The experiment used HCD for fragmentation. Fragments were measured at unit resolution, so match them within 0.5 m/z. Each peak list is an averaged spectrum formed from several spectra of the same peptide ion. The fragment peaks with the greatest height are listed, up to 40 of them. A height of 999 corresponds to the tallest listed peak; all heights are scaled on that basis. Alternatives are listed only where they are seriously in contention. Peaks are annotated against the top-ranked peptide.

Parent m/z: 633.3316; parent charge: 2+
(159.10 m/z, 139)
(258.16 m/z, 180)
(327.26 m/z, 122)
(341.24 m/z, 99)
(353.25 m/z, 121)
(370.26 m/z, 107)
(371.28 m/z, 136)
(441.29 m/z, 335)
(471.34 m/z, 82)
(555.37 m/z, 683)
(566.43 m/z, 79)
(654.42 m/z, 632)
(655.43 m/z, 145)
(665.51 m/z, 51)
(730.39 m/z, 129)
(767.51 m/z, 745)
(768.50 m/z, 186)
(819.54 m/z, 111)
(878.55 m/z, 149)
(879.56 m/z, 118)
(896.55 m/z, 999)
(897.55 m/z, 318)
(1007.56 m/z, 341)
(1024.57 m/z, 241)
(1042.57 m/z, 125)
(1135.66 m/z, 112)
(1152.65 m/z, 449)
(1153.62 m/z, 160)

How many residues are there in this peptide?
It has 11 residues.

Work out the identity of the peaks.
353.25 [b4-NH3], 370.26 [b4], 441.29 [y3], 471.34 [a5], 555.37 [y4], 654.42 [y5], 655.43 [y5 isotope], 767.51 [y6], 768.50 [y6 isotope], 878.55 [y7-H2O], 896.55 [y7], 897.55 [y7 isotope], 1007.56 [y8-NH3], 1024.57 [y8], 1135.66 [y10-NH3], 1152.65 [y10], 1153.62 [y10 isotope]

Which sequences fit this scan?
LGAQELVNYMK 99%

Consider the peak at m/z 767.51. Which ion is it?
At m/z 767.51: y6, corresponding to the last 6 residues (LVNYMK), charge 1+.